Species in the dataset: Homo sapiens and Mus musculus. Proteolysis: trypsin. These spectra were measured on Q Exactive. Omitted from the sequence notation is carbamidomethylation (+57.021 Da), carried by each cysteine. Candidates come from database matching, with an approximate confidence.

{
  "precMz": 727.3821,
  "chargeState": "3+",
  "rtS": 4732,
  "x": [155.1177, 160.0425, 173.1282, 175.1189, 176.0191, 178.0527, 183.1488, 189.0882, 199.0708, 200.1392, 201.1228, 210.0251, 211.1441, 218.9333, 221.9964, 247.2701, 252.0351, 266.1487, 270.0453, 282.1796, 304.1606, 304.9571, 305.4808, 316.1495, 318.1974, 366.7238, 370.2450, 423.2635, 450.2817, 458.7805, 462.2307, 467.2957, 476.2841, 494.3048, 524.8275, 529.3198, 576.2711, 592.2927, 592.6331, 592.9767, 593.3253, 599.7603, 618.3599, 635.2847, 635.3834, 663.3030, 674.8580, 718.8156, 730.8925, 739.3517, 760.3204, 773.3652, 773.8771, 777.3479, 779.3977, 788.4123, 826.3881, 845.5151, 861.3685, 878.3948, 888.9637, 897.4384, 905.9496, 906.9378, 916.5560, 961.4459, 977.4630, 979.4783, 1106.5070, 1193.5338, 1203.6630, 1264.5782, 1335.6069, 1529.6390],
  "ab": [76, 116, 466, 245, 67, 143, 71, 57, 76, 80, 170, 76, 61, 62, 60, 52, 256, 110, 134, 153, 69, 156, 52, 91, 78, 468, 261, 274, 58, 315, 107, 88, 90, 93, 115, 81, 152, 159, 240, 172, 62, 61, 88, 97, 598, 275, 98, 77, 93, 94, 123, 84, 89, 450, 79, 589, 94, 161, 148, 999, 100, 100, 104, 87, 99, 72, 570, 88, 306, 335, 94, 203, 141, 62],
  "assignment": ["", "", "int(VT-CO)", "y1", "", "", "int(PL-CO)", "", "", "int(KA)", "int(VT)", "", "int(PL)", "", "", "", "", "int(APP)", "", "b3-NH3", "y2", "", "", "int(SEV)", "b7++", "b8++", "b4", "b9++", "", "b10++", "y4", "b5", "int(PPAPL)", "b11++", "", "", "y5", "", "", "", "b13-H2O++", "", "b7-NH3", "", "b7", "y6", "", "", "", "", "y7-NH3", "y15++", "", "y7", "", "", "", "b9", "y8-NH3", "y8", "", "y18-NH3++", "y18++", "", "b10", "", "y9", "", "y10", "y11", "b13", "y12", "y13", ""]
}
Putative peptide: GLKAPPAPLAASEVTNSNSAER (prob. 99%)
Modified residues: none
Elemental formula: C92H154N28O33
Calculated monoisotopic mass: 2179.1233 Da
Intensity explained: 68%
Cleavages seen: 16 of 21
Observed mass: 2179.124 Da
Order not fixed by the main ion series: G1-A4, P6-A7, S19-A20